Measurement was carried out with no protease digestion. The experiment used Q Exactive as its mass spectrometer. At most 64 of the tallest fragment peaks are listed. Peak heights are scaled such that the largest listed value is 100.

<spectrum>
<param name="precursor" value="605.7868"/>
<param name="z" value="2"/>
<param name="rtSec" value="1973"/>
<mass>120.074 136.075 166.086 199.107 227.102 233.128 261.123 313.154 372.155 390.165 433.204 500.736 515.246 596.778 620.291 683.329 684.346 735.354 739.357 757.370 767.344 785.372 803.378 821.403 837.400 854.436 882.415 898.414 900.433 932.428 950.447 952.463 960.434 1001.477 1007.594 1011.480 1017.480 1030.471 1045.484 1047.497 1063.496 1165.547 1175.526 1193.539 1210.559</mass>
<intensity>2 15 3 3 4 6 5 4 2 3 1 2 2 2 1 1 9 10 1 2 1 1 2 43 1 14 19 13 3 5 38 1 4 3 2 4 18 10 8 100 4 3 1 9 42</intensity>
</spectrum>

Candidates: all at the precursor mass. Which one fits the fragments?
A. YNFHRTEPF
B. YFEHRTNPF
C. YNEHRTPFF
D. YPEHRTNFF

D, which is YPEHRTNFF. A count of matched b and y ions gives 3 for A, 4 for B, 5 for C and 11 for D.

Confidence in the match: 99%
Assigned peaks: [(136.075, "immonium Y"), (166.086, "y1"), (199.107, "internal-PE-CO"), (227.102, "internal-PE"), (233.128, "a2"), (261.123, "b2"), (313.154, "y2"), (372.155, "b3-H2O"), (390.165, "b3"), (515.246, "y8-H2O^2"), (596.778, "parent-H2O^2"), (683.329, "b5"), (684.346, "y5"), (735.354, "internal-PEHRTN"), (767.344, "b6-NH3"), (821.403, "y6"), (898.414, "b7"), (932.428, "y7-H2O"), (950.447, "y7"), (1030.471, "y8-NH3"), (1045.484, "b8"), (1047.497, "y8"), (1210.559, "parent")]